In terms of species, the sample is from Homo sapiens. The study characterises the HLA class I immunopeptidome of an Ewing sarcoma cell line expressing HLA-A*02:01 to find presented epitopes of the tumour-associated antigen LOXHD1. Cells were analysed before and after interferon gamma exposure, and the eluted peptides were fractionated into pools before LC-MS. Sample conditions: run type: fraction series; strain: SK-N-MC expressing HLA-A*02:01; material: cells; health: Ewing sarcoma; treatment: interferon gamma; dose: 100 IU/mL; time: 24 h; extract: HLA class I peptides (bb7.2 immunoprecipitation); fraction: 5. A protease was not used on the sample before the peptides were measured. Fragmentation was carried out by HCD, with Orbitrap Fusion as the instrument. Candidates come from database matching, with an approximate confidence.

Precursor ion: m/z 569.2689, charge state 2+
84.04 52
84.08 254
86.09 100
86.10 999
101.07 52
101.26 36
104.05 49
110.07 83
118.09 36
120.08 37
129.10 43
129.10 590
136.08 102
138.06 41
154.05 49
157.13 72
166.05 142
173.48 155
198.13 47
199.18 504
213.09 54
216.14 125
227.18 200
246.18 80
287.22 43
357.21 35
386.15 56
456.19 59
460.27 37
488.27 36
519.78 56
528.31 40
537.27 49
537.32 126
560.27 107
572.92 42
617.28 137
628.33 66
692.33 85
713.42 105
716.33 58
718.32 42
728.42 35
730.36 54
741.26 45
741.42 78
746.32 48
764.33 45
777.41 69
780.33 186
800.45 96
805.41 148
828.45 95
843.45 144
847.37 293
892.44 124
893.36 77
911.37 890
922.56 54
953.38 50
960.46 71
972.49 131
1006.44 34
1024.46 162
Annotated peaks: 166.05 -> y1 | 780.33 -> y6 | 911.37 -> y7 | 456.19 -> y7++ | 1024.46 -> y8 | 227.18 -> b2 | 728.42 -> b6 | 843.45 -> b7 | 972.49 -> b8 | 716.33 -> y6-CH4SO | 847.37 -> y7-CH4SO | 893.36 -> y7-H2O | 960.46 -> y8-CH4SO | 1006.44 -> y8-H2O | 199.18 -> a2 | 537.27 -> prec-CH4SO++ | 560.27 -> prec-H2O++ | 84.04 -> Imm-E-H2O | 86.10 -> Imm-L/I | 104.05 -> Imm-M
Assignment: LLMDRVDEM[Oxidation] (confidence 0.99)
Mods: oxidation on M9; Chemical formula: C46H80N12O17S2; Monoisotopic mass: 1136.5206 Da; Mass error: +2.3 ppm; Bonds covered: 6 of 8; Protein match: Eukaryotic translation initiation factor 3 subunit H (EIF3H, O15372); Position in protein: 245-253; Species: Homo sapiens; Precursor neutral mass: 1136.523 Da